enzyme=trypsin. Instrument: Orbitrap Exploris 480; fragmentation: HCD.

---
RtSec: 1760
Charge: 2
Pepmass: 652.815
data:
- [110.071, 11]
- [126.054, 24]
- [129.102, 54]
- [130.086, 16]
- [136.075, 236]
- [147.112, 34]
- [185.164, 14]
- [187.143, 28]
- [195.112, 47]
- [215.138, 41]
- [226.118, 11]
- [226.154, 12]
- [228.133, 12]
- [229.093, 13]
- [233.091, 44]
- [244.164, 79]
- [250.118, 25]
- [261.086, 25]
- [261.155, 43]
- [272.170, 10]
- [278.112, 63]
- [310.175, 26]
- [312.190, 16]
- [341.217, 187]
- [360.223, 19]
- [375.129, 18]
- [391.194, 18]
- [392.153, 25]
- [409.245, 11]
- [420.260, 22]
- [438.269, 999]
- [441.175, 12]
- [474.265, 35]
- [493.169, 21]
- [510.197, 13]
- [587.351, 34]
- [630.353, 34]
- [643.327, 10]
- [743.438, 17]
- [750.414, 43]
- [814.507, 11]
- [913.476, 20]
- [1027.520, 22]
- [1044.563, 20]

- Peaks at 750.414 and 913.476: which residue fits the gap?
  Subtraction gives 163.062, which matches the residue mass of tyrosine (Y) (163.063).

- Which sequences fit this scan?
  YNNYYLNVNK
Reliability: 99%

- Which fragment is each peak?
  [(136.08, "Imm-Y"), (278.11, "b2"), (129.10, "y1-H2O"), (261.16, "y2"), (750.41, "y6"), (474.27, "y4"), (147.11, "y1"), (587.35, "y5"), (250.12, "a2"), (261.09, "b2-NH3"), (392.15, "b3"), (1027.52, "y8"), (913.48, "y7"), (360.22, "y3"), (375.13, "b3-NH3"), (391.19, "internal YLN"), (130.09, "y1-NH3"), (441.18, "internal NYY")]

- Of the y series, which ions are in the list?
  y1, y2, y3, y4, y5, y6, y7 and y8.

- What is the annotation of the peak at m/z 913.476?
  m/z 913.476 is identified as y7, representing the last 7 residues (YYLNVNK), charge 1+.